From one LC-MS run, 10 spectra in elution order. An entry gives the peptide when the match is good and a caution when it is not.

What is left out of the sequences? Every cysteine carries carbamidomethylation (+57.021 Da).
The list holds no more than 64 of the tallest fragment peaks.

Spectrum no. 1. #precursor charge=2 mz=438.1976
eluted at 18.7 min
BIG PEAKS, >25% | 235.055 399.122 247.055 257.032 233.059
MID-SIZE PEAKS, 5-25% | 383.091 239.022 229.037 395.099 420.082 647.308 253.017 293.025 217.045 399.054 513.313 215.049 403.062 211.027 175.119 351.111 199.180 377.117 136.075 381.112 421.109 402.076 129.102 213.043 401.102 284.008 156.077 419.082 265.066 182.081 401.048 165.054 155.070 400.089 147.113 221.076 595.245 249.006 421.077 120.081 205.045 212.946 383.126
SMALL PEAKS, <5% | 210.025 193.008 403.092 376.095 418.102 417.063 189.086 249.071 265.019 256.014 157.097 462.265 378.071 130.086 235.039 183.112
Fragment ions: no ion series assigned
Top hit: no confident match
Neutral mass: 874.381 Da

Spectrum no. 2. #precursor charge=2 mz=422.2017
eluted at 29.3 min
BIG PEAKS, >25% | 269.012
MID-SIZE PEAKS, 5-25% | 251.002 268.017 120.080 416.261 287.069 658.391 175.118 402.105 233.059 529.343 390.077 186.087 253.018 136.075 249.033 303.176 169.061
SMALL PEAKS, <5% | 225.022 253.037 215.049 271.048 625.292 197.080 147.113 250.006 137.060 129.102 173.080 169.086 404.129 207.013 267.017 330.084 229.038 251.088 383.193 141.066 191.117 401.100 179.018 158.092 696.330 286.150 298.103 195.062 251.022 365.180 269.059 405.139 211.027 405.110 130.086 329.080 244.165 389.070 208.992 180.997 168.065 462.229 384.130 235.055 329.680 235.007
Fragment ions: 175.118 (y1 +R), 462.229 (y4 +EGT), 625.292 (y5 +Y), 696.330 (y6 +A), 158.092 (y1-NH3), 191.117 (a2), 120.080 (immonium F), 136.075 (immonium Y)
Top hit: FAYEGTR
Assignment confidence: moderate
Neutral mass: 842.389 Da

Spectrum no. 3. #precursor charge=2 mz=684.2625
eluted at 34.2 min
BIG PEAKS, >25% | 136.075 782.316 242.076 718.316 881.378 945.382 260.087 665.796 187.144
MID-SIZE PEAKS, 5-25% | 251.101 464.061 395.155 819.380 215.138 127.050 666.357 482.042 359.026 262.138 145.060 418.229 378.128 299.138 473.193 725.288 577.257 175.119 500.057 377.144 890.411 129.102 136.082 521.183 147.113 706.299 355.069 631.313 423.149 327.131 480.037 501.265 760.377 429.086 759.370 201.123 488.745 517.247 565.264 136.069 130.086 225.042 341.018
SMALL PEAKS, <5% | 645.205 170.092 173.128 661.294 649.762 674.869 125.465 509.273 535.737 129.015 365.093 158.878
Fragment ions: 147.113 (y1 +K), 262.138 (y2 +D), 418.229 (y4 +GV), 565.264 (y5 +M[Oxidation]), 725.288 (y6 +C), 782.316 (y7 +G), 945.382 (y8 +Y), 473.193 (y8 2+), 145.060 (b2 +GS), 260.087 (b3 +D), 423.149 (b4 +Y), 129.102 (y1-H2O), 130.086 (y1-NH3), 501.265 (y5-CH4SO), 661.294 (y6-CH4SO), 718.316 (y7-CH4SO), 881.378 (y8-CH4SO), 127.050 (b2-H2O), 242.076 (b3-H2O), 395.155 (a4), 299.138 (YY-CO internal), 327.131 (YY internal), 365.093 (GCM[Oxidation] internal), 136.075 (immonium Y)
Top hit: GSDYYGCM[Oxidation]GVDK
Assignment confidence: very strong
Calculated mass: 1366.5170 Da | Source protein: Serine/threonine-protein kinase Nek9 (NEK9, Q8TD19) | Neutral mass: 1366.510 Da | Peptide ends: one end was not made by the enzyme

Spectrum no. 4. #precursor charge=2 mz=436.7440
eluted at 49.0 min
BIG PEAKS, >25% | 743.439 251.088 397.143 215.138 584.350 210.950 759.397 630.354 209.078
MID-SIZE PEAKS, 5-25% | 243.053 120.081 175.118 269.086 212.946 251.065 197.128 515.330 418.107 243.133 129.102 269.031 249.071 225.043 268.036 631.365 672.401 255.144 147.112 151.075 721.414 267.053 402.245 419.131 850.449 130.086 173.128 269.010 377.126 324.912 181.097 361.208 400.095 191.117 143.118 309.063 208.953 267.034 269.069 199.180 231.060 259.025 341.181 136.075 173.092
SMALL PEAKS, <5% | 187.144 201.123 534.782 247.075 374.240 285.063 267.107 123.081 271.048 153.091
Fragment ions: 175.118 (y1 +R), 402.245 (y3 +LN), 515.330 (y4 +I), 630.354 (y5 +D), 759.397 (y6 +E), 243.133 (b2 +IE), 215.138 (a2)
Top hit: IEDILNR
Assignment confidence: strong
Calculated mass: 871.4763 Da | Neutral mass: 871.473 Da | Peptide ends: one end was not made by the enzyme

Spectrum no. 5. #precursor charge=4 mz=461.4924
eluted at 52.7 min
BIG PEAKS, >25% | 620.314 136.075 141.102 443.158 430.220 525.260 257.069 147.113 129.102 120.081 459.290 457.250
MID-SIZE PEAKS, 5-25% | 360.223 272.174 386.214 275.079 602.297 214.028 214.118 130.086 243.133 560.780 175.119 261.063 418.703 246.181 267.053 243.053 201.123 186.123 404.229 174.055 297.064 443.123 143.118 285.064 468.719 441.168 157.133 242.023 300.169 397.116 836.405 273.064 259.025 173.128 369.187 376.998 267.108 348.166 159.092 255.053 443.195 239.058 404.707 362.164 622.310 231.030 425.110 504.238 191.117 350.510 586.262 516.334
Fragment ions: 147.113 (y1 +K), 246.181 (y2 +V), 360.223 (y3 +N), 459.290 (y4 +V), 836.405 (b7), 418.703 (b7 2+), 525.260 (b9 2+ +VN), 350.510 (b9 3+), 560.780 (b10 2+ +A), 129.102 (y1-H2O), 130.086 (y1-NH3), 602.297 (b11-H2O 2+), 143.118 (a2), 136.075 (immonium Y)
Top hit: IGEHYVHVNATYVNVK
Assignment confidence: strong
Calculated mass: 1841.9424 Da | Source protein: Hepatocyte growth factor receptor (MET, P08581) | Neutral mass: 1841.940 Da | Peptide ends: one end was not made by the enzyme

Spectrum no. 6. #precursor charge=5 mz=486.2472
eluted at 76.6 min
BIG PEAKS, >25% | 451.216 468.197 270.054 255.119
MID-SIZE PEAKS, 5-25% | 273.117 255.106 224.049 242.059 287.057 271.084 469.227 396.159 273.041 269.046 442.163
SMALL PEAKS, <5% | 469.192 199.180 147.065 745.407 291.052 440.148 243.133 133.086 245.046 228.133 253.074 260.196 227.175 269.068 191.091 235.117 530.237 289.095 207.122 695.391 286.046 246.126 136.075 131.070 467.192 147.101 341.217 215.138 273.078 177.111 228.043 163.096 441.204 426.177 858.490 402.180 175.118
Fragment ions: 175.118 (y1 +R), 695.391 (y6), 402.180 (b3 +CIQ), 530.237 (b4 +Q), 246.126 (a2)
Top hit: CIQQILESVNHCHLNGIVHR
Assignment confidence: weak
Neutral mass: 2426.200 Da

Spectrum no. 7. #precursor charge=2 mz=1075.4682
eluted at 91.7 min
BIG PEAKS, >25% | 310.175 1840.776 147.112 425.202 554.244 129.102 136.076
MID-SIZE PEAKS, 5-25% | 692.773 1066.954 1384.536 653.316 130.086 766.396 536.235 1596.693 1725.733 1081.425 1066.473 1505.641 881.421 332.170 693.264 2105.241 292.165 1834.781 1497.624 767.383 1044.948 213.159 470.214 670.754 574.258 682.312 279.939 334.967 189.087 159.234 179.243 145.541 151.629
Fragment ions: 147.112 (y1 +K), 310.175 (y2 +Y), 425.202 (y3 +D), 554.244 (y4 +E), 653.316 (y5 +V), 766.396 (y6 +L), 881.421 (y7 +D), 189.087 (b2 +TS), 1384.536 (b12), 1497.624 (b13 +L), 1596.693 (b14 +V), 1725.733 (b15 +E), 1840.776 (b16 +D), 129.102 (y1-H2O), 130.086 (y1-NH3), 292.165 (y2-H2O), 536.235 (y4-H2O), 1066.473 (precursor-H2O 2+), 1066.954 (precursor-NH3 2+), 213.159 (LV internal), 136.076 (immonium Y)
Top hit: TSQNSELNNMQDLVEDYK with a sodium ion in place of a proton (+21.982 Da); the site is not settled
Assignment confidence: weak
Neutral mass: 2148.922 Da

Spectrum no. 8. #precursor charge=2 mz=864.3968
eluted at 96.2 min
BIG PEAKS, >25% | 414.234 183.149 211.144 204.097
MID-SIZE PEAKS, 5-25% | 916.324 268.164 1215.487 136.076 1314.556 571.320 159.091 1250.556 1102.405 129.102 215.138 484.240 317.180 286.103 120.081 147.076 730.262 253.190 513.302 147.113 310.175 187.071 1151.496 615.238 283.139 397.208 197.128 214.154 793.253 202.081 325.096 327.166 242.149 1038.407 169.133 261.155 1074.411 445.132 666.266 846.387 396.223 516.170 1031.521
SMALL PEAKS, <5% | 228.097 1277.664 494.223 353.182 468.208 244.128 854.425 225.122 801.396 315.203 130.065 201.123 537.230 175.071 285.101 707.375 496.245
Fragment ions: 147.076 (y1 +Q), 204.097 (y2 +G), 317.180 (y3 +I), 414.234 (y4 +P), 513.302 (y5 +V), 285.101 (b2 +M[Oxidation]H), 445.132 (b3 +C), 516.170 (b4 +A), 615.238 (b5 +V), 730.262 (b6 +D), 916.324 (b8 +GE), 1102.405 (b9 +W), 1215.487 (b10 +L), 1314.556 (b11 +V), 187.071 (y2-NH3), 396.223 (y4-H2O), 397.208 (y4-NH3), 666.266 (b6-CH4SO), 1038.407 (b9-CH4SO), 1151.496 (b10-CH4SO), 1250.556 (b11-CH4SO), 1074.411 (a9), 169.133 (VP-CO internal), 183.149 (PI-CO internal), 197.128 (VP internal), 211.144 (PI internal), 268.164 (PIG internal), 159.091 (immonium W)
Top hit: M[Oxidation]HCAVDGEWLVPIGQ
Assignment confidence: very strong
Calculated mass: 1726.7807 Da | Source protein: Ephrin type-A receptor 2 (EPHA2, P29317) | Neutral mass: 1726.779 Da | Peptide ends: one end was not made by the enzyme

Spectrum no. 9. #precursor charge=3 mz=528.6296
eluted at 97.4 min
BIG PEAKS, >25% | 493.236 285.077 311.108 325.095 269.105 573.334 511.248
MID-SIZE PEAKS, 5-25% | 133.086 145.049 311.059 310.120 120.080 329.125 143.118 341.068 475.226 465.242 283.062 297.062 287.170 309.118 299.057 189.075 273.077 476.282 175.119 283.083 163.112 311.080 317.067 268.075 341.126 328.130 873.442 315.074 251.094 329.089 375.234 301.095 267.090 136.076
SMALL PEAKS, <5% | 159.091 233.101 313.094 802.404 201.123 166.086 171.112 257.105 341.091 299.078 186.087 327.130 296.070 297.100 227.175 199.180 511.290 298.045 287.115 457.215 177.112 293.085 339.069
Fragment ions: 175.119 (y1 +R), 375.234 (y3 +SL), 476.282 (y4 +T), 573.334 (y5 +P), 287.170 (y5 2+), 802.404 (y7 +ND), 873.442 (y8 +A), 171.112 (b2 +GL), 143.118 (a2)
Top hit: GLVNTLLANDPTSLR
Assignment confidence: strong
Calculated mass: 1582.8679 Da | Source protein: Serine/threonine-protein kinase mTOR (MTOR, P42345) | Neutral mass: 1582.867 Da | Peptide ends: one end was not made by the enzyme

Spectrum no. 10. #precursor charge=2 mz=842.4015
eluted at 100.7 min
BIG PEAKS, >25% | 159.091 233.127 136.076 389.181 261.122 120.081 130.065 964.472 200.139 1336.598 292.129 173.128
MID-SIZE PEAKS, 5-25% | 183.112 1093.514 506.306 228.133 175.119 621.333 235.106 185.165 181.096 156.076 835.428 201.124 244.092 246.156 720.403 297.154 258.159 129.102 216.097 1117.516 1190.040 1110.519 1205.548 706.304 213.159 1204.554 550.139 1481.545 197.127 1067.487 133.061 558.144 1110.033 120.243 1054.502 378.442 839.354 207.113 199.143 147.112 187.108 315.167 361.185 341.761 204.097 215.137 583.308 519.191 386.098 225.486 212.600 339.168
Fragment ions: 175.119 (y1 +R), 246.156 (y2 +A), 506.306 (y4 +FL), 621.333 (y5 +D), 720.403 (y6 +V), 835.428 (y7 +D), 964.472 (y8 +E), 1093.514 (y9 +E), 1336.598 (y11 +DQ), 235.106 (b2 +FS), 1204.554 (y10-NH3), 207.113 (a2), 120.081 (immonium F), 1205.548 (y10-NH3 isotope)
Top hit: FSIDQEEDVDFLAR
Assignment confidence: strong
Calculated mass: 1682.7788 Da | Source protein: Exportin-T (XPOT, O43592) | Neutral mass: 1682.788 Da | Peptide ends: one end was not made by the enzyme

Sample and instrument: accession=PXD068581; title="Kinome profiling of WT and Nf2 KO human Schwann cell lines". Taxon: Homo sapiens. The sample: strain: hTERT ipn02.3 2lambda Schwann cell line; material: cultured Schwann cells; genotype: NF2 knockout; clone: NF2 knockout clone 3; medium: DMEM with 10% fetal bovine serum; extract: multiplexed kinase inhibitor bead (MIB) enrichment. Protease used: trypsin. Note that the data were acquired on Q Exactive HF with HCD fragmentation.